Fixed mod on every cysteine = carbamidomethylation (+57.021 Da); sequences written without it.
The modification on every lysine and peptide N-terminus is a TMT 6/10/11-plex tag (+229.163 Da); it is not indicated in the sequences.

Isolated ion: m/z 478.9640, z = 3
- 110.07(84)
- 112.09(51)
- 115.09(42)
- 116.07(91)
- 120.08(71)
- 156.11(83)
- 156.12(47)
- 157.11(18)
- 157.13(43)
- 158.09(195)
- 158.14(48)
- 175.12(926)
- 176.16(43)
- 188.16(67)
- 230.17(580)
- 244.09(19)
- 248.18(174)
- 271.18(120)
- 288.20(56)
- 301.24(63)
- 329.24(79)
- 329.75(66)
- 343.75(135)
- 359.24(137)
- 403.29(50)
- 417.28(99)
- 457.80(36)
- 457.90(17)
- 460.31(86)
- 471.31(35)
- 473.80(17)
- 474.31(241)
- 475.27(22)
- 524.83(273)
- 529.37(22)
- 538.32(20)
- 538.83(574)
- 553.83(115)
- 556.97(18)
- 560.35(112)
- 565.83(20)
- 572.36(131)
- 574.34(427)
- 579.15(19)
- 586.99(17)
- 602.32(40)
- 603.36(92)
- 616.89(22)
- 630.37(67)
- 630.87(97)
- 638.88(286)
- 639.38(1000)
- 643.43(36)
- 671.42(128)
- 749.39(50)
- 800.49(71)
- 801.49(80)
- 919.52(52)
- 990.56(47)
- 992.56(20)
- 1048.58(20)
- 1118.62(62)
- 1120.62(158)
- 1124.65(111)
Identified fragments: 175.12 = y1 | 288.20 = y2 | 359.24 = y3 | 602.32 = y5 | 749.39 = y6 | 553.83 = y7++ | 329.24 = b1 | 343.75 = b2++ | 417.28 = b3++ | 474.31 = b4++ | 538.83 = b5++ | 574.34 = b6++ | 157.11 = y1-H2O | 158.09 = y1-NH3 | 271.18 = y2-NH3 | 565.83 = b6-NH3++ | 301.24 = a1 | 244.09 = int NE | 112.09 = imm(R-NH3) | 120.08 = imm(F) | 230.17 = cleaved tag
Top hit: VKFNEALR - 99%
Molecular formula: C60[13C]8H113N15[15N]2O16 | Theoretical neutral mass: 1433.8760 Da | Error: -4.1 ppm | Intensity explained: 50% | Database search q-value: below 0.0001 | Residues the ladder does not order: none

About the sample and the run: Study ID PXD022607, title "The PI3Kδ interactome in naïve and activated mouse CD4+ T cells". The sample comes from Mus musculus. Recorded for this sample: material: CD4+ T cell blasts; extract: streptavidin affinity purification; mixed: p110δ-AviTag vs control pull-down, unstimulated vs TCR-stimulated. Digestion was done with trypsin. Fragment spectra were generated by HCD and measured on Q Exactive Plus.